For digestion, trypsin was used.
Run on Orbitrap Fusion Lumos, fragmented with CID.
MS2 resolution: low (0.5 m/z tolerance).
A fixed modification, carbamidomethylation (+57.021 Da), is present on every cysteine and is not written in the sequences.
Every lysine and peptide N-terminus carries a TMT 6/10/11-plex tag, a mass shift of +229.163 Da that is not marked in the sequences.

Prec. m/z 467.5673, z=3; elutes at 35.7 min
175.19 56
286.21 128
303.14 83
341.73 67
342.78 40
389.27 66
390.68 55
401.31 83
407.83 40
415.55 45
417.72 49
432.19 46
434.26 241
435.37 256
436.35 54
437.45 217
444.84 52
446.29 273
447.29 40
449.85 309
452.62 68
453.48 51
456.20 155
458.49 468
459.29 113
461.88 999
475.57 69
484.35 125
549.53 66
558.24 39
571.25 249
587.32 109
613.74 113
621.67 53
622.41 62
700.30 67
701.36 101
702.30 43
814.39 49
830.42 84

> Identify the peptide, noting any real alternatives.
TQQNEHMQR 99%

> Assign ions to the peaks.
175.19 (y1) | 286.21 (y4^2) | 303.14 (y2) | 407.83 (y6^2) | 434.26 (y3) | 461.88 (parent-H2O^3) | 484.35 (b6^2) | 571.25 (y4) | 587.32 (b3) | 613.74 (b8^2) | 700.30 (y5) | 701.36 (b4) | 702.30 (b4 iso1) | 814.39 (y6) | 830.42 (b5)

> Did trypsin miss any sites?
No site was missed.

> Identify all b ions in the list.
b3, b4, b5, b6 and b8.

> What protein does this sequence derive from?
peptidylprolyl isomerase (Fkbp15, A0A8I6A7U0), residues 856 to 864.